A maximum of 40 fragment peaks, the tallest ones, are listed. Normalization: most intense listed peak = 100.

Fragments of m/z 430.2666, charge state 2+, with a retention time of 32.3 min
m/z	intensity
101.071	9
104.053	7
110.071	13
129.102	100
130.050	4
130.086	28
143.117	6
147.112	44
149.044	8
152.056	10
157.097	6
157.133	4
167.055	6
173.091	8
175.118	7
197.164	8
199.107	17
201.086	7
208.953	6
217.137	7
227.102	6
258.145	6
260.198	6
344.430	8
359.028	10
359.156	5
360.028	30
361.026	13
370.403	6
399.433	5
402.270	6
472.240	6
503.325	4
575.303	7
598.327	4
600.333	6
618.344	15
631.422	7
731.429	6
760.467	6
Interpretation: KLTDAAIK
Posterior probability: 99%
Mods: none; Monoisotopic mass: 858.5175 Da; Backbone bonds with an ion: 5 of 7; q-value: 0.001
Identified fragments: 129.102 y1-H2O | 130.086 y1-NH3 | 147.112 y1 | 260.198 y2 | 359.156 TDAA internal | 402.270 y4 | 600.333 b6 | 618.344 y6 | 731.429 y7

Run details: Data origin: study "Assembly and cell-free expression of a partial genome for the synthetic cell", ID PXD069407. The peptides result from digestion with trypsin. The peptides were measured on Q Exactive.